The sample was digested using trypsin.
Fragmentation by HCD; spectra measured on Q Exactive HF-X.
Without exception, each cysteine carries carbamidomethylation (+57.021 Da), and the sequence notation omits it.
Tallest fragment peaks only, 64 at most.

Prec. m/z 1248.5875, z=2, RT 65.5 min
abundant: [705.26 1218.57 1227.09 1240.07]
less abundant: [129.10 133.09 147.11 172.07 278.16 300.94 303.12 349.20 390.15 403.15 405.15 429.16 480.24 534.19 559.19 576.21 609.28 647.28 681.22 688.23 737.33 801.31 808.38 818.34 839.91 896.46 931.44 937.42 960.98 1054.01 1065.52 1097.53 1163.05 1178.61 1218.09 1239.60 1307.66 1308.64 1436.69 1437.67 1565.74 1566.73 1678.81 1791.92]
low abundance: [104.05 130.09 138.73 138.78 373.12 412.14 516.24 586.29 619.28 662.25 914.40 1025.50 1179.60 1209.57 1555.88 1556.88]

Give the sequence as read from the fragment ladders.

Taking the precursor at m/z 1248.5875 with its charge of 2+, we get a neutral mass of 2495.160 Da.

The y series is read from the C-terminus and starts from water plus a proton (19.018):
y1 147.11: +128.09 = K
y2 278.16: +131.05 = M
y3 349.20: +71.04 = A
y4 480.24: +131.04 = M
y5 609.28: +129.04 = E
y6 737.33: +128.05 = Q
y7 808.38: +71.05 = A
y8 937.42: +129.04 = E
y9 1065.52: +128.10 = K
y10 1178.61: +113.09 = L/I
y11 1307.66: +129.05 = E
y12 1436.69: +129.03 = E
y13 1565.74: +129.05 = E
y14 1678.81: +113.07 = L/I
Subtract the last y ion from the whole peptide (MH+): 817.36 = a stretch of undetermined residues

b series, N-terminal residue first, counted from a proton (1.007):
b(n) 172.07: +171.06 = a gap consistent with G + N
b(n) 303.12: +131.05 = M
b(n) 390.15: +87.03 = S
b(n) 576.21: +186.06 = a gap consistent with W, or A + D, or E + G
b(n) 705.26: +129.05 = E
b(n) 818.34: +113.08 = L/I
b(n) 931.44: +113.10 = L/I

Result: (171.06 Da)MS(186.06 Da)ELLEEELKEAQEMAMK, incomplete where a mass is shown. Each L may be isoleucine.

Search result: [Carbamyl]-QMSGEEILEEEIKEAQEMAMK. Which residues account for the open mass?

Gap 171.06 -> [Carbamyl]-Q (171.064)
Gap 186.06 -> GE (186.064)
Calculated mass 2495.123 Da; observed 2495.160 Da.

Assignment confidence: 90%
Identified fragments: 104.05 = imm(M), 129.10 = y1-H2O, 130.09 = y1-NH3, 147.11 = y1, 172.07 = b1, 278.16 = y2, 303.12 = b2, 349.20 = y3, 373.12 = b3-NH3, 390.15 = b3, 403.15 = int(SGEE), 405.15 = int(MSGE), 429.16 = b4-H2O, 480.24 = y4, 559.19 = b5-NH3, 576.21 = b5, 609.28 = y5, 688.23 = b6-NH3, 705.26 = b6, 737.33 = y6, 801.31 = b7-NH3, 808.38 = y7, 818.34 = b7, 839.91 = y14²⁺, 896.46 = y15²⁺, 914.40 = b8-NH3, 931.44 = b8, 937.42 = y8, 960.98 = y16²⁺, 1025.50 = y17²⁺, 1054.01 = y18²⁺, 1065.52 = y9, 1097.53 = y19²⁺, 1163.05 = y20²⁺, 1178.61 = y10, 1239.60 = parent-H2O²⁺, 1240.07 = parent-NH3²⁺, 1307.66 = y11, 1436.69 = y12, 1565.74 = y13, 1678.81 = y14, 1791.92 = y15